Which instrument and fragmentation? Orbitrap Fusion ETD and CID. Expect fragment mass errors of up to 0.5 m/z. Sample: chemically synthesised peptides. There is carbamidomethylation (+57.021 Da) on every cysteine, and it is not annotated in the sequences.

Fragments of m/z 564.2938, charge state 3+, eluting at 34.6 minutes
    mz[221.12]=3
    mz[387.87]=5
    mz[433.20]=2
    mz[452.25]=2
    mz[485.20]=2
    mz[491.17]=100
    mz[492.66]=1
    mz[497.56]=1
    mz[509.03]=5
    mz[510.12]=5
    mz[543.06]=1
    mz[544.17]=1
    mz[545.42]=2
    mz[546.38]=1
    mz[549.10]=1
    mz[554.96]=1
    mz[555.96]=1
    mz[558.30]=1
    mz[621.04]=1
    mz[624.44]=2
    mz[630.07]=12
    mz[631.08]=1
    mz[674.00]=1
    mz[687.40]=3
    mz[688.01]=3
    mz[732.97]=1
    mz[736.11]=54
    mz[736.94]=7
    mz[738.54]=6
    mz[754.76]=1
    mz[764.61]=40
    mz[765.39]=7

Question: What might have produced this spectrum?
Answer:
  YGPDEIIEERIQTK: near certain

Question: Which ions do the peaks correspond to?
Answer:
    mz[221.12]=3 [b2]
    mz[387.87]=5 [y6++]
    mz[433.20]=2 [unknown]
    mz[452.25]=2 [unknown]
    mz[485.20]=2 [unknown]
    mz[491.17]=100 [y12+++]
    mz[492.66]=1 [unknown]
    mz[497.56]=1 [unknown]
    mz[509.03]=5 [y8++]
    mz[510.12]=5 [y13+++]
    mz[543.06]=1 [unknown]
    mz[544.17]=1 [unknown]
    mz[545.42]=2 [unknown]
    mz[546.38]=1 [unknown]
    mz[549.10]=1 [unknown]
    mz[554.96]=1 [unknown]
    mz[555.96]=1 [unknown]
    mz[558.30]=1 [unknown]
    mz[621.04]=1 [unknown]
    mz[624.44]=2 [unknown]
    mz[630.07]=12 [y10++]
    mz[631.08]=1 [unknown]
    mz[674.00]=1 [unknown]
    mz[687.40]=3 [y11++]
    mz[688.01]=3 [unknown]
    mz[732.97]=1 [unknown]
    mz[736.11]=54 [y12++]
    mz[736.94]=7 [unknown]
    mz[738.54]=6 [unknown]
    mz[754.76]=1 [unknown]
    mz[764.61]=40 [y13++]
    mz[765.39]=7 [unknown]

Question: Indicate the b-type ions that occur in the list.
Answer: b2.

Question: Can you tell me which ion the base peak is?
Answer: The peak at m/z 491.17 is the ion y12+++, which here means the last 12 residues (PDEIIEERIQTK), charge 3+.

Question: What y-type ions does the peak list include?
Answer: y6, y8, y10, y11, y12 and y13.

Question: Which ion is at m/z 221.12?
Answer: Assignment for m/z 221.12: b2, i.e. the first 2 residues (YG), charge 1+.